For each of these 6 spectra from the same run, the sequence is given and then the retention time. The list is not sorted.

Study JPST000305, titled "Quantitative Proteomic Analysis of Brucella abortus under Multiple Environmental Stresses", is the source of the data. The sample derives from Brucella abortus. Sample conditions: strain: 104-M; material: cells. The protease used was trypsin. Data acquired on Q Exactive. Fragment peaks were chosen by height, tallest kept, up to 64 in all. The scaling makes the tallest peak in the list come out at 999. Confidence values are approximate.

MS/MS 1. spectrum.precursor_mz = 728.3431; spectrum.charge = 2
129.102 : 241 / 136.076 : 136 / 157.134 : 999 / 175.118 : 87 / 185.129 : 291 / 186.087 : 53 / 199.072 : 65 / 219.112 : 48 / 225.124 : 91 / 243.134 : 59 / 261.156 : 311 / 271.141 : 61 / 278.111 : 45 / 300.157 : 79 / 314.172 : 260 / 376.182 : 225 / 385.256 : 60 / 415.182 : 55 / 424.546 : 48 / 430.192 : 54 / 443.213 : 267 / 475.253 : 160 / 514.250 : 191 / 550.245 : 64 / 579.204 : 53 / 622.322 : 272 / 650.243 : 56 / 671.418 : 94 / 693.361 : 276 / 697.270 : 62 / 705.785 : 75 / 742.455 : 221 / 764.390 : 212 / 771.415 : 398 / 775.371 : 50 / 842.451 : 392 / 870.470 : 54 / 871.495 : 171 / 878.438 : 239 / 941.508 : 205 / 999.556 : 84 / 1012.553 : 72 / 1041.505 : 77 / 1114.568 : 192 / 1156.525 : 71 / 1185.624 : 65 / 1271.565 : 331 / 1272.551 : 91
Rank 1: AIDDYNAAFVDNK, 0.99
Fragment annotation: y2 = 261.156, y3 = 376.182, y4 = 475.253, y5 = 622.322, y6 = 693.361, y7 = 764.390, y8 = 878.438, y9 = 1041.505, y10 = 1156.525, y11 = 1271.565, b2 = 185.129, b3 = 300.157, b4 = 415.182, y1-18 = 129.102, a2 = 157.134, NA internal = 186.087, AF internal = 219.112, Imm-Y = 136.076
tR = 44.0 min

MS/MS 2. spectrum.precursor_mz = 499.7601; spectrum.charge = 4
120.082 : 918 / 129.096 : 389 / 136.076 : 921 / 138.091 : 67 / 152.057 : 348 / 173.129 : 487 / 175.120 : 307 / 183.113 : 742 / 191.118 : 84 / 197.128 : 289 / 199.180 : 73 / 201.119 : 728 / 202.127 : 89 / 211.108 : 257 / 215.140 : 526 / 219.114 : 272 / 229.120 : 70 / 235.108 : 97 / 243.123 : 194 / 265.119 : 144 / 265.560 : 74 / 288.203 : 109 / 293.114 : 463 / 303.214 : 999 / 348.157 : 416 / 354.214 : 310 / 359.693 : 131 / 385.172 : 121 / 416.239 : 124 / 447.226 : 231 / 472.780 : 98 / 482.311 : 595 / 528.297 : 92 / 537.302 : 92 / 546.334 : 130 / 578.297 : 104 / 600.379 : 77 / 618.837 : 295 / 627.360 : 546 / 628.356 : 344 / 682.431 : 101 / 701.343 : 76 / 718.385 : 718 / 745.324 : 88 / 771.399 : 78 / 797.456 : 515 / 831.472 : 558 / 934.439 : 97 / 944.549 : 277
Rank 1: FAEVNQAYEIIGDKDKR, 0.99
Fragment annotation: y1 = 175.120, y2 = 303.214, y4 = 546.334, y6 = 718.385, y6(2+) = 359.693, y7 = 831.472, y7(2+) = 416.239, y8 = 944.549, y8(2+) = 472.780, y9(2+) = 537.302, y10(2+) = 618.837, b2 = 219.114, b3 = 348.157, b4 = 447.226, y9-18(2+) = 528.297, a2 = 191.118, EV-18 internal = 211.108, EV internal = 229.120, AY internal = 235.108, YE-28 internal = 265.119, YE internal = 293.114, Imm-F = 120.082, Imm-Y = 136.076
tR = 46.1 min

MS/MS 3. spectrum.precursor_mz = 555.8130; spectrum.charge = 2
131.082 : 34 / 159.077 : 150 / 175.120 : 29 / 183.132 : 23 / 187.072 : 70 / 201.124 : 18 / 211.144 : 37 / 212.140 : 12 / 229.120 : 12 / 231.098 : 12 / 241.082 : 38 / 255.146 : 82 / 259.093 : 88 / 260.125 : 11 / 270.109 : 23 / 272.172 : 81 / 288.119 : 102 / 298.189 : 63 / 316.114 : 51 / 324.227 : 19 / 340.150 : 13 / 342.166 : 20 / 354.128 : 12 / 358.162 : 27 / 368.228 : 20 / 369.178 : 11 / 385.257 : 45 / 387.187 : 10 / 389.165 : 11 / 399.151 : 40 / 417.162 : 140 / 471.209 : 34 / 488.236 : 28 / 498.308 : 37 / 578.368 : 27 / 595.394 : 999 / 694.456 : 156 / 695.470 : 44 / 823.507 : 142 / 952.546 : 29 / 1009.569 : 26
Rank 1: TGEEVPILPR, 0.99
Fragment annotation: y1 = 175.120, y2 = 272.172, y3 = 385.257, y5 = 595.394, y6 = 694.456, y7 = 823.507, y8 = 952.546, y9 = 1009.569, b2 = 159.077, b3 = 288.119, b4 = 417.162, y2-17 = 255.146, y3-17 = 368.228, y5-17 = 578.368, b3-18 = 270.109, b4-18 = 399.151, a2 = 131.082, a3 = 260.125, a4 = 389.165, GE internal = 187.072, EV-28 internal = 201.124, PI internal = 211.144, EV internal = 229.120, EE-28 internal = 231.098, EE-18 internal = 241.082, EE internal = 259.093, GEE internal = 316.114, PIL internal = 324.227, EEV-18 internal = 340.150, EEV internal = 358.162
tR = 44.7 min

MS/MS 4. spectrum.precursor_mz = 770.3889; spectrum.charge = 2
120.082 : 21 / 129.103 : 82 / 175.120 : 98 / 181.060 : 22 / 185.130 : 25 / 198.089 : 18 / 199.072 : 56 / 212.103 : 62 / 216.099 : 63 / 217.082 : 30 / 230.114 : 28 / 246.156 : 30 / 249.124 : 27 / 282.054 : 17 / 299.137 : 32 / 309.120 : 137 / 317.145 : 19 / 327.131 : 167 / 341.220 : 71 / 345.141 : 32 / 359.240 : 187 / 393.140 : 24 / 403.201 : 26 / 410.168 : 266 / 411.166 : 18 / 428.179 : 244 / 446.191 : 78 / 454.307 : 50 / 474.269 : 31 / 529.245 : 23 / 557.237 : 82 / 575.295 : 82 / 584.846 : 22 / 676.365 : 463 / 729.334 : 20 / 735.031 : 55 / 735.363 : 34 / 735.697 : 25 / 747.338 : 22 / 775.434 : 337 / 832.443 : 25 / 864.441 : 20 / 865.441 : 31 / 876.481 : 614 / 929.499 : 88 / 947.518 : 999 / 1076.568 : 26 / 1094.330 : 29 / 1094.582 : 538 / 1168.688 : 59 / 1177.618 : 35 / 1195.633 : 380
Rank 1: ESQTFATVTTDIAR, 0.99
Fragment annotation: y1 = 175.120, y2 = 246.156, y3 = 359.240, y4 = 474.269, y6 = 676.365, y7 = 775.434, y8 = 876.481, y9 = 947.518, y10 = 1094.582, y11 = 1195.633, b2 = 217.082, b3 = 345.141, b4 = 446.191, y9-18 = 929.499, y10-18 = 1076.568, y11-18 = 1177.618, b2-18 = 199.072, b3-18 = 327.131, b4-18 = 428.179, b7-18 = 747.338, a3 = 317.145, IA internal = 185.130, SQ-18 internal = 198.089, QT-18 internal = 212.103, SQ internal = 216.099, QT internal = 230.114, TF internal = 249.124, Imm-F = 120.082
tR = 48.1 min

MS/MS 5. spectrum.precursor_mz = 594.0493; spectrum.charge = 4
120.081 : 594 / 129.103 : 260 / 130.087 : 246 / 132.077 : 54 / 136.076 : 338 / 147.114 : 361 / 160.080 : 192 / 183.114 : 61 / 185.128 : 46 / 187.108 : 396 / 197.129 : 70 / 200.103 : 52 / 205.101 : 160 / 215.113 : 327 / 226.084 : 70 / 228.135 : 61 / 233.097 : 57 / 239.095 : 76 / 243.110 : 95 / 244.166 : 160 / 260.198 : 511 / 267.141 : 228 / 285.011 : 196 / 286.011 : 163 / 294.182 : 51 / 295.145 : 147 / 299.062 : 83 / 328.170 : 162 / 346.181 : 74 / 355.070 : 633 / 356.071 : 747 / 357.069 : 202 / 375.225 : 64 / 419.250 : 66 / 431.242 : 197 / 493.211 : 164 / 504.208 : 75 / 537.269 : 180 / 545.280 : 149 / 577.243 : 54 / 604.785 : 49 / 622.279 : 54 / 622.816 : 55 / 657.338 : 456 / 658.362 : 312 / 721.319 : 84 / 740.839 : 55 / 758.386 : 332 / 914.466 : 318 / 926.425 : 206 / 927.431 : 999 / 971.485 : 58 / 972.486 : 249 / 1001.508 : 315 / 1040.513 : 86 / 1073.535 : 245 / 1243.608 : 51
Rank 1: MTLAQLNQVMNQSGVTPEHFK, 0.99
Fragment annotation: y1 = 147.114, y2 = 294.182, y3 = 431.242, y5 = 657.338, y6 = 758.386, y9 = 1001.508, y11 = 1243.608, b2 = 233.097, b3 = 346.181, b5 = 545.280, b6 = 658.362, b19(2+) = 1040.513, y1-18 = 129.103, y1-17 = 130.087, b3-18 = 328.170, a2 = 205.101, Imm-F = 120.081
tR = 63.1 min

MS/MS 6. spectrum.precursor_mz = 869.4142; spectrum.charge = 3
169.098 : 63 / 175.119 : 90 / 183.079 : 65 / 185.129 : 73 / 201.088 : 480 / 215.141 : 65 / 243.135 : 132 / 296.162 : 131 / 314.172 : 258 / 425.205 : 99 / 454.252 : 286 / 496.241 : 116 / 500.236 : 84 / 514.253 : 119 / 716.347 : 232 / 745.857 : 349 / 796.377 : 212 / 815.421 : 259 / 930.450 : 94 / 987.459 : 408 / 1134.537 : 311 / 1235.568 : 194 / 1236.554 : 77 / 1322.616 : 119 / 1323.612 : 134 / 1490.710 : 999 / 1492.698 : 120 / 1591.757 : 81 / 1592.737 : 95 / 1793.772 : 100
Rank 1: EALEAVEAAMTPASTFGDVFDAHAR, 0.99
Fragment annotation: y1 = 175.119, y4 = 454.252, y6 = 716.347, y7 = 815.421, y8 = 930.450, y9 = 987.459, y10 = 1134.537, y11 = 1235.568, y12 = 1322.616, y14 = 1490.710, y14(2+) = 745.857, y15 = 1591.757, y15(2+) = 796.377, b2 = 201.088, b3 = 314.172, b5 = 514.253, b2-18 = 183.079, b3-18 = 296.162, b4-18 = 425.205, b5-18 = 496.241, PA internal = 169.098, AL internal = 185.129, LE-28 internal = 215.141, LE internal = 243.135, y12 13C = 1323.612
tR = 72.0 min